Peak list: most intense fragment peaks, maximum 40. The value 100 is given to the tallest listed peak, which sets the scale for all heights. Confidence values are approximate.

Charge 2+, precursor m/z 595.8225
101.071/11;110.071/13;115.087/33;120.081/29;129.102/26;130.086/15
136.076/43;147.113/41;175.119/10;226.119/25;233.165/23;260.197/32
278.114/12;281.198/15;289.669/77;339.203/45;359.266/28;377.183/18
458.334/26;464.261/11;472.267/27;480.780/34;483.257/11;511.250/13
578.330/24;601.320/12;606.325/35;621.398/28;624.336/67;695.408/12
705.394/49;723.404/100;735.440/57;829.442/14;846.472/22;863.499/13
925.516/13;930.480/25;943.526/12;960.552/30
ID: FLTDLHAAFR, 0.90
Mods: none
Error: +5.1 ppm
Bond coverage: 4 of 9
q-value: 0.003
Neutral mass: 1189.630 Da
Order taken from the database: F1-L2, T3-L5, A7-F9
Labelled peaks: imm H at 110.071, imm F at 120.081, y1 at 175.119, a2 at 233.165, y4 at 464.261, y5 at 601.320, y8 at 930.480

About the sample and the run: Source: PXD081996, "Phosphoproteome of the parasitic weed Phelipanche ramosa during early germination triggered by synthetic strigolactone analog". The study examines protein phosphorylation changes in conditioned seeds of the root parasitic weed branched broomrape during early germination induced by the synthetic strigolactone analog rac-GR24. Conditioned seeds were treated with GR24 or water for 30 min and 6 h, and peptides before and after phosphopeptide enrichment were profiled. Only one run is deposited here. Experimental condition: organism: Phelipanche ramosa; material: seeds. Peptides were generated by digestion with trypsin. Instrument used: Orbitrap Exploris 240. Fragmentation used: HCD.